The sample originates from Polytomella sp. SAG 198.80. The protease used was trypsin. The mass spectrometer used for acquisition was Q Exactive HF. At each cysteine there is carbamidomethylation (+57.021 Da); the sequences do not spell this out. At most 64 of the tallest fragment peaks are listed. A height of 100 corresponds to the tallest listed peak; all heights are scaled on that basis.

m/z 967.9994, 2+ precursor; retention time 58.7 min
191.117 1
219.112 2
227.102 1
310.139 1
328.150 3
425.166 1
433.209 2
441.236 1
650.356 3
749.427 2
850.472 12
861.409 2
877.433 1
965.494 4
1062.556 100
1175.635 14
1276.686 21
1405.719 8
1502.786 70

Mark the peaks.
191.117: a2
219.112: b2
227.102: int(PE)
310.139: int(PET-H2O)
328.150: int(PET)
433.209: b4
441.236: int(PETL)
650.356: y6
749.427: y7
850.472: y8
965.494: y9
1062.556: y10
1175.635: y11
1276.686: y12
1405.719: y13
1502.786: y14

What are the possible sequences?
FAVDPETLPDTVFASIGR
Probability: 0.99
Runners-up: none found

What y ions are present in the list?
y6, y7, y8, y9, y10, y11, y12, y13 and y14.

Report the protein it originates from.
Uncharacterized protein (PPAR00522_LOCUS6147, A0A7S0YGV5, Polytomella parva), residues 246 to 263.

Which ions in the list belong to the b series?
b2 and b4.

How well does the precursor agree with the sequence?
The m/z calculates to 967.9965, so the error is +2.9 ppm.